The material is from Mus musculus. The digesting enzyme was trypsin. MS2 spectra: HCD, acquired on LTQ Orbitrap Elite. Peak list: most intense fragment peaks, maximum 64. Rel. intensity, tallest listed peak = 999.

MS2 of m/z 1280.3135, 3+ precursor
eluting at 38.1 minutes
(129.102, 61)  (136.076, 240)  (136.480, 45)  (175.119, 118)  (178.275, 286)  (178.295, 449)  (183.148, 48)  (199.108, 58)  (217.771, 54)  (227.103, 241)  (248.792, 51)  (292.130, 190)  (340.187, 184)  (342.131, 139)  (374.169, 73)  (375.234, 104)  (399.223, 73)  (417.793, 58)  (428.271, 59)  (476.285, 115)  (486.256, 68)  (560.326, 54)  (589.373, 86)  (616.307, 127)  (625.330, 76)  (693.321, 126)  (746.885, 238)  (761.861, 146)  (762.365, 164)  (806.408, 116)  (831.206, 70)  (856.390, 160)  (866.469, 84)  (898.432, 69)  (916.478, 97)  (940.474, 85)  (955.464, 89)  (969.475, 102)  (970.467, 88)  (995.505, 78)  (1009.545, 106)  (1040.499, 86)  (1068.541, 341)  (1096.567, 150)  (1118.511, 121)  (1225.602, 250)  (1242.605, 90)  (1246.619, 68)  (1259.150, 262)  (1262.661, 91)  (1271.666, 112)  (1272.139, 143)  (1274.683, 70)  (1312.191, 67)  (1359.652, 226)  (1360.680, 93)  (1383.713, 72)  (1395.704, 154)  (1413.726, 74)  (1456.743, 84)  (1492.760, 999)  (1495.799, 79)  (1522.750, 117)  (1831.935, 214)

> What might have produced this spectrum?
IPFETFAYVYQYLSGLDPELPAVETENYLTSLR 0.98

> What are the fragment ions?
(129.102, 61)[?]  (136.076, 240)[immonium Y]  (136.480, 45)[?]  (175.119, 118)[y1]  (178.275, 286)[?]  (178.295, 449)[?]  (183.148, 48)[a2]  (199.108, 58)[int PE-28]  (217.771, 54)[?]  (227.103, 241)[int PE]  (248.792, 51)[?]  (292.130, 190)[int YQ]  (340.187, 184)[int PEL]  (342.131, 139)[int DPE]  (374.169, 73)[int PFE]  (375.234, 104)[y3]  (399.223, 73)[?]  (417.793, 58)[?]  (428.271, 59)[?]  (476.285, 115)[y4]  (486.256, 68)[?]  (560.326, 54)[?]  (589.373, 86)[y5]  (616.307, 127)[?]  (625.330, 76)[?]  (693.321, 126)[int PFETFA]  (746.885, 238)[y13^2]  (761.861, 146)[?]  (762.365, 164)[?]  (806.408, 116)[b7]  (831.206, 70)[?]  (856.390, 160)[?]  (866.469, 84)[y7]  (898.432, 69)[?]  (916.478, 97)[y16^2]  (940.474, 85)[?]  (955.464, 89)[?]  (969.475, 102)[b8]  (970.467, 88)[?]  (995.505, 78)[y8]  (1009.545, 106)[?]  (1040.499, 86)[?]  (1068.541, 341)[b9]  (1096.567, 150)[y9]  (1118.511, 121)[?]  (1225.602, 250)[y10]  (1242.605, 90)[y32^3]  (1246.619, 68)[?]  (1259.150, 262)[?]  (1262.661, 91)[?]  (1271.666, 112)[?]  (1272.139, 143)[?]  (1274.683, 70)[?]  (1312.191, 67)[?]  (1359.652, 226)[b11]  (1360.680, 93)[?]  (1383.713, 72)[?]  (1395.704, 154)[y12]  (1413.726, 74)[?]  (1456.743, 84)[?]  (1492.760, 999)[y13]  (1495.799, 79)[?]  (1522.750, 117)[b12]  (1831.935, 214)[y16]